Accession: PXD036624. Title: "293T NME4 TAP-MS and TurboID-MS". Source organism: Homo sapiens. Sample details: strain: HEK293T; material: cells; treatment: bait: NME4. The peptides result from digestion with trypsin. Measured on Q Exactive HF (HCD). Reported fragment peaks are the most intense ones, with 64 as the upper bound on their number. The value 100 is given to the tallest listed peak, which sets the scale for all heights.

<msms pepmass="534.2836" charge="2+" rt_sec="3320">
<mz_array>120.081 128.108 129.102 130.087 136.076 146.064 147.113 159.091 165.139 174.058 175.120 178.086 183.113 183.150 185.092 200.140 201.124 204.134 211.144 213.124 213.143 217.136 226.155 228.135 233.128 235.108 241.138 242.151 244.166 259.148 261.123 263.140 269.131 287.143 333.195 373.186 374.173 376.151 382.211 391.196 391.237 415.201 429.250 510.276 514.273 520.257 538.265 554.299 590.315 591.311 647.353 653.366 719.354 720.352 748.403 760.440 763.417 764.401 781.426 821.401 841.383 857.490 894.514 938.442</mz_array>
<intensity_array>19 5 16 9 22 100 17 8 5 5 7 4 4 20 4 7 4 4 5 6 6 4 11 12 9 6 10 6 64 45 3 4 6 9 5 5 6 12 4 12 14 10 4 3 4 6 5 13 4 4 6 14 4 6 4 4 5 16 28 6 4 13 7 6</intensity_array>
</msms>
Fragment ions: y(1) +K at 147.113; y(2) +P at 244.166; y(3) +F at 391.237; y(4) +Y at 554.299; y(5) +V at 653.366; y(6) +Q at 781.426; y(7) +I at 894.514; b(1) +[Acetyl]-M at 174.058; b(2) +I at 287.143; b(3) +Q at 415.201; b(4) +V at 514.273; y(1)-H2O at 129.102; y(1)-NH3 at 130.087; y(2)-H2O at 226.155; y(6)-NH3 at 764.401; b(2)-H2O at 269.131; a(1) at 146.064; a(2) at 259.148; int QV-CO at 200.140; int QV at 228.135; int IQ at 242.151; int VY at 263.140; int QVY at 391.196; int QVYF at 538.265; Imm-F at 120.081; Imm-Y at 136.076
Putative peptide: [Acetyl]-MIQVYFPK
P(correct): 85%
Modified residues: acetylation on the N-terminus
Calculated monoisotopic mass: 1066.5521 Da
Precursor error: +0.5 ppm
Matched intensity: 68%
Source protein: Small ribosomal subunit protein mS22 (MRPS22, P82650)
Protein's organism: Homo sapiens
Measured neutral mass: 1066.553 Da
Stretches of unproven order: none